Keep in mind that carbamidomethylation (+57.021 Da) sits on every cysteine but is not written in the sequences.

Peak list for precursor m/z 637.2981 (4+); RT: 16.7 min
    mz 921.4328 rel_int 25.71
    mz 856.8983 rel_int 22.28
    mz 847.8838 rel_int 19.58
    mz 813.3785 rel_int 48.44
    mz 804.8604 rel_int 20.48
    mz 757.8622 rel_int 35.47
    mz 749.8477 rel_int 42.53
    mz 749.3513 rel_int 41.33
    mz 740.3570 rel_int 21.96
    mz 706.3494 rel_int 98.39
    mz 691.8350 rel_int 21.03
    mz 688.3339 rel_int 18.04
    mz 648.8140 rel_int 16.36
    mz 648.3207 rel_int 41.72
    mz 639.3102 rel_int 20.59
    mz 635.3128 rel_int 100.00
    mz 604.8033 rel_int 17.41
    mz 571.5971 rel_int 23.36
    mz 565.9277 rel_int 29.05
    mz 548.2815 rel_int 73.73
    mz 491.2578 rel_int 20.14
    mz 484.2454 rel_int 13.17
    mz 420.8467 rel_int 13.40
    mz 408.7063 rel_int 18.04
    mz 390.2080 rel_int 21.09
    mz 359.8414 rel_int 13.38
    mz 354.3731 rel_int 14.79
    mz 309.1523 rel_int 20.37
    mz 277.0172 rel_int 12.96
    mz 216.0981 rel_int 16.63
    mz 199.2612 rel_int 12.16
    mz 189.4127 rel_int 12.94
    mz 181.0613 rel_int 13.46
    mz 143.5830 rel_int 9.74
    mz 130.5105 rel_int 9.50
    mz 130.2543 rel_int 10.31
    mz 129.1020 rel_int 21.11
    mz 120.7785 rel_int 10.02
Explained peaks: 390.21 y4, 491.26 y5, 548.28 y6, 635.31 y7, 706.35 y8, 921.43 y10, 604.80 b11^2+, 648.32 b12^2+, 691.84 b13^2+, 749.35 b14^2+, 813.38 b15^2+, 856.90 b16^2+, 571.60 b16^3+, 309.15 y7-18^2+, 688.33 y8-18, 408.71 y9-18^2+, 639.31 b12-18^2+, 740.36 b14-18^2+, 804.86 b15-17^2+, 847.88 b16-18^2+, 216.10 int(QS), 749.85 b14^2+ M+1
Proposed peptide: KVKHLDGEEDGSSDQSQASGTTGGR
Match confidence: highly likely
Mods: none | Molecular formula: C100H164N34O44 | Calculated mass: 2545.1641 Da | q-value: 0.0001 | From protein: Melanoma-associated antigen D2 (MAGED2, Q9UNF1) | Protein positions: 179-203 | Observed mass: 2545.163 Da | Stretches of unproven order: K1-G11, T22-R25

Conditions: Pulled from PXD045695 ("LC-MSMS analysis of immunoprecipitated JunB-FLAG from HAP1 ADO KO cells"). The biological source of the sample is Homo sapiens. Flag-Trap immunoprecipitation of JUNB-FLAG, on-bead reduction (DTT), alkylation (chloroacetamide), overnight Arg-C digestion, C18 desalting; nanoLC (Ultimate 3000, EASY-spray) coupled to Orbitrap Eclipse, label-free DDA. Experimental condition: strain: HAP1; material: cells; genotype: ADO knockout, transfected with JUNB-FLAG plasmid; health: chronic myelogenous leukemia derived cell line; treatment: non-targeting control siRNA; dose: 25 nM siRNA; medium: IMDM; extract: JUNB-FLAG immunoprecipitation (Flag-Trap), Arg-C digest. Instrument: Orbitrap Eclipse; fragmentation: HCD.